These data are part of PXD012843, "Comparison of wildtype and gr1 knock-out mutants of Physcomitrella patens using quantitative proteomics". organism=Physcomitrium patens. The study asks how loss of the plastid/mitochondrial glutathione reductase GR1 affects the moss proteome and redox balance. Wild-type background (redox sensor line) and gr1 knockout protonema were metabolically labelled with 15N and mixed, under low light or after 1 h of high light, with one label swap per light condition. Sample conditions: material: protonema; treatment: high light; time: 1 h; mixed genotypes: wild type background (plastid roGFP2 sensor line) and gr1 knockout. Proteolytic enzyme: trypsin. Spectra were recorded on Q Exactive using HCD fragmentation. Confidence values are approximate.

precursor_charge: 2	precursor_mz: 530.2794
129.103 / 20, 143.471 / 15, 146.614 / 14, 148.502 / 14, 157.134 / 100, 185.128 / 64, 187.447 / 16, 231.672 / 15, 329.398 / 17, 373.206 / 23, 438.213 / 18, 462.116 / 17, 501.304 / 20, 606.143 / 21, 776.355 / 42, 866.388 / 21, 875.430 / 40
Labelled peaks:
* 373.21 = y3
* 501.30 = y4
* 776.36 = y6
* 875.43 = y7
* 438.21 = y7²⁺
* 185.13 = b2
* 129.10 = y1-H2O
* 157.13 = a2
Interpretation: AIVC(cam)DKPEK
Probability correct: 99%
Modifications: carbamidomethylation on C4; Chemical formula: C45H78N12O15S; Theoretical neutral mass: 1058.5430 Da; Measured neutral mass: 1058.544 Da; Peptide ends: one end was not made by the enzyme